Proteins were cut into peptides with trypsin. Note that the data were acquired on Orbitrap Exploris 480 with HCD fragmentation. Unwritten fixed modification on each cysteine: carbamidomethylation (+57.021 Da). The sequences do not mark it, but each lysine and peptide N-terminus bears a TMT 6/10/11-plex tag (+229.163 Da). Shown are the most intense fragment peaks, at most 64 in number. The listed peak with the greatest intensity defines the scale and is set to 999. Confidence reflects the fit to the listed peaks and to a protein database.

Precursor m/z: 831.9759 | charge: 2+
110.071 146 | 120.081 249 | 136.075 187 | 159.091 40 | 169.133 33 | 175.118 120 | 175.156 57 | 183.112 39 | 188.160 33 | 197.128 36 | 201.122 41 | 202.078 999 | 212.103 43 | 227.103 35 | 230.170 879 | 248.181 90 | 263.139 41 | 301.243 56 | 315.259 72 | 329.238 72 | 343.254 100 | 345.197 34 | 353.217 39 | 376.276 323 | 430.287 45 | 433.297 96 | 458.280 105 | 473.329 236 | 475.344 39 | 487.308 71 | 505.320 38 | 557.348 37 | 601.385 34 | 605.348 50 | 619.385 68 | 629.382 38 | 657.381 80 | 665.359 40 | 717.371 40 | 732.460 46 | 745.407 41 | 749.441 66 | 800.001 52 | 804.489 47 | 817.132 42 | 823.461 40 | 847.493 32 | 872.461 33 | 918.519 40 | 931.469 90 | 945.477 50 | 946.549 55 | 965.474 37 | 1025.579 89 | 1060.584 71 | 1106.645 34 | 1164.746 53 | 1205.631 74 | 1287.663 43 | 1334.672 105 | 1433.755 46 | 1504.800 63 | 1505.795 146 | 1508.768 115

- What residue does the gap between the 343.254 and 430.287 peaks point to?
  The match is serine (S): gap 87.033, residue mass 87.032.

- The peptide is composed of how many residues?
  Its length is 10 residues.

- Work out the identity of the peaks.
  y1 +K 376.276; y2 +G 433.297; y3 +W 619.385; y4 +I 732.460; y5 +D 847.493; y6 +A 918.519; b1 +L 343.254; b2 +S 430.287; b4 +WE 745.407; b6 +AD 931.469; b9 +IWG 1287.663; a1 315.259; p-NH3 2+ 823.461; imm. W 159.091; tag ion 230.170

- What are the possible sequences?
  * LSWEADIWGK 90%

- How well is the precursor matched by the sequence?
  The m/z should be 831.9664 in theory, so the error is +11.4 ppm.

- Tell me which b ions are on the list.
  b1, b2, b4, b6 and b9.